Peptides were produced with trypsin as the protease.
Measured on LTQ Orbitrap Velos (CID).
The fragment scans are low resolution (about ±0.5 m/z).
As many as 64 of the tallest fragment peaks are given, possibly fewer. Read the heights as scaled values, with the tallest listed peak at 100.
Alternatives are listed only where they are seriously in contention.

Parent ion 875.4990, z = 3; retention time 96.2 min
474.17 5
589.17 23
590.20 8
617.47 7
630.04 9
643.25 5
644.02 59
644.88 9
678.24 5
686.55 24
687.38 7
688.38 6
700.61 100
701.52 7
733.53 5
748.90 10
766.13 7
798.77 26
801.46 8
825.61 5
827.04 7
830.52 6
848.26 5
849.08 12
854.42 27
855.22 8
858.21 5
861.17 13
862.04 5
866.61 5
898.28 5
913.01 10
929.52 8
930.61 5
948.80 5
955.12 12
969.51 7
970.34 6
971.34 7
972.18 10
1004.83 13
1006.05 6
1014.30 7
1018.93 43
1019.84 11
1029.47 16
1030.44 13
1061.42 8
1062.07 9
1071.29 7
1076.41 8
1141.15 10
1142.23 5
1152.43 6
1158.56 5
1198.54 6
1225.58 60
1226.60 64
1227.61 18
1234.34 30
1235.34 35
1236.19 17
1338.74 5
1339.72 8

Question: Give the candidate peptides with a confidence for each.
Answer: (tmt)-DEDVLQK(tmt)LPVGTTATLYFR
Reliability: secure, 99%
Runners-up: nothing close

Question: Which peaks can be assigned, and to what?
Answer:
474.17: b2
589.17: b3
590.20: b3 isotope
644.02: b7(2+)
700.61: b8(2+)
748.90: b9(2+)
798.77: b10(2+)
801.46: b5
827.04: b11(2+)
854.42: y7-NH3
855.22: y7-NH3 isotope
913.01: y14(2+)
929.52: b6
930.61: b6 isotope
1014.30: b15(2+)
1018.93: y16(2+)
1029.47: y9
1030.44: y9 isotope
1062.07: b16-NH3(2+) or b16-H2O(2+)
1225.58: y11 or b18(2+)
1338.74: y12

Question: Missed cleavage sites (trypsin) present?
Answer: The enzyme failed to cut after K7, giving a count of 1.

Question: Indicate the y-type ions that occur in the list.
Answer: y9, y12, y14 and y16.

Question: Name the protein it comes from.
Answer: Very-long-chain enoyl-CoA reductase (Tecr, Q9CY27), residues 61 to 79.

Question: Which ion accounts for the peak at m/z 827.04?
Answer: You are looking at b11(2+) at m/z 827.04, which corresponds to the first 11 residues (DEDVLQKLPVG), charge 2+.